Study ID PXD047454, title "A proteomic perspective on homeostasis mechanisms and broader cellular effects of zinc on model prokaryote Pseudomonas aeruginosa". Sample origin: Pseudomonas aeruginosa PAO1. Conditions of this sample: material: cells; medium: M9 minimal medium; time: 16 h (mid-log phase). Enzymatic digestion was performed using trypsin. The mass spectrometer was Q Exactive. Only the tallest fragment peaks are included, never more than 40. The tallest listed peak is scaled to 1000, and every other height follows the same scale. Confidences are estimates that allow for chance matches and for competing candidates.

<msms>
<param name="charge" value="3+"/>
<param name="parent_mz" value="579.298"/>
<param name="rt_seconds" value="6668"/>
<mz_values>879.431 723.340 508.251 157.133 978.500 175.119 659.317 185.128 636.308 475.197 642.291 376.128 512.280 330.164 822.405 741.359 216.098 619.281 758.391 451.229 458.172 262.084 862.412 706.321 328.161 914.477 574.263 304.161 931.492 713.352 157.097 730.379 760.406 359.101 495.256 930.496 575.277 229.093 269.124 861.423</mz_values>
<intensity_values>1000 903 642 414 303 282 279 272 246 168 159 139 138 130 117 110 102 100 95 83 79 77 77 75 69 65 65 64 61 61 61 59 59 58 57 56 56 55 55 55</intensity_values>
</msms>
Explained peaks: 175.119 -> y1 +R | 304.161 -> y2 +E | 451.229 -> y3 +F | 508.251 -> y4 +G | 636.308 -> y5 +Q | 723.340 -> y6 +S | 822.405 -> y7 +V | 879.431 -> y8 +G | 978.500 -> y9 +V | 185.128 -> b2 +AL | 512.280 -> b5 +VNN | 659.317 -> b6 +M(ox) | 758.391 -> b7 +V | 914.477 -> b9 +VG | 619.281 -> y5-NH3 | 706.321 -> y6-NH3 | 861.423 -> y8-H2O | 862.412 -> y8-NH3 | 495.256 -> b5-NH3 | 642.291 -> b6-NH3 | 741.359 -> b7-NH3 | 157.133 -> a2 | 157.097 -> VG internal | 216.098 -> SQ internal | 229.093 -> NN internal | 262.084 -> NM(ox) internal | 328.161 -> VNN internal | 376.128 -> NNM(ox) internal | 475.197 -> VNNM(ox) internal
Shortlist:
1. ALVNNM(ox)VVGVSQGFER - confident, 99%
PTMs: oxidation on M6
Calculated mass: 1734.8723 Da
Bond coverage: 12 of 15
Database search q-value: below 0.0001
Protein match: Large ribosomal subunit protein uL6 (rplF, Q9HWF0)
Location: 70-85
Order taken from the database: A1-L2, V3-N5